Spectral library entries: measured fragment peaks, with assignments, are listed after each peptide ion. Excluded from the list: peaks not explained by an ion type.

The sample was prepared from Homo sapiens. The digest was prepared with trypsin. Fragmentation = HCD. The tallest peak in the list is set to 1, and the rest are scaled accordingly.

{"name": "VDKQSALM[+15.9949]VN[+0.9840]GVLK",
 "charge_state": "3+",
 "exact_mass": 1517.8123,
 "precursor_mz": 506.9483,
 "x": [101.072, 129.103, 130.087, 147.114, 187.109, 215.105, 260.199, 272.126, 343.201, 385.211, 416.289, 531.317, 629.329, 630.386, 713.423, 742.413, 777.422],
 "intensity": [0.13, 1.00, 0.16, 0.35, 0.05, 0.05, 0.23, 0.14, 0.06, 0.05, 0.19, 0.44, 0.19, 0.27, 0.11, 0.05, 0.14],
 "label": ["immonium Q", "y1-H2O", "y1-NH3", "y1", "a2", "b2", "y2", "VN[+0.9840]G internal", "b3", "N[+0.9840]GVL internal", "y4", "y5", "b6", "y6", "y7-CH4SO", "b7", "y7"]}
Assignment confidence: 0.99

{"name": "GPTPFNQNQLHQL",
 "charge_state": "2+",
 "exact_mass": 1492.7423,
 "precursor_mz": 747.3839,
 "x": [101.072, 110.072, 120.082, 127.088, 155.083, 171.114, 181.098, 199.109, 217.135, 228.136, 238.120, 242.151, 243.135, 245.130, 251.152, 256.131, 260.162, 266.127, 359.174, 397.222, 510.307, 611.309, 619.821, 752.412, 880.472, 977.492, 994.513, 1141.581, 1221.614, 1238.636],
 "intensity": [0.23, 0.75, 0.41, 0.51, 1.00, 0.15, 0.13, 0.13, 0.50, 0.18, 0.15, 0.40, 0.30, 0.27, 0.12, 0.47, 0.20, 0.23, 0.16, 0.52, 0.16, 0.21, 0.60, 0.28, 0.12, 0.14, 0.39, 0.19, 0.11, 0.47],
 "label": ["immonium Q", "immonium H", "immonium F", "a2", "b2", "PT-CO internal", "PT-H2O internal", "PT internal", "PF-CO internal", "a3", "b3-H2O", "y2-H2O", "y2-NH3", "PF internal", "LH internal", "b3", "y2", "HQ internal", "PFN internal", "y3", "y4", "y10-NH3^2+", "y10^2+", "y6", "y7", "y8-NH3", "y8", "y9", "y10-NH3", "y10"]}
Assignment confidence: 0.99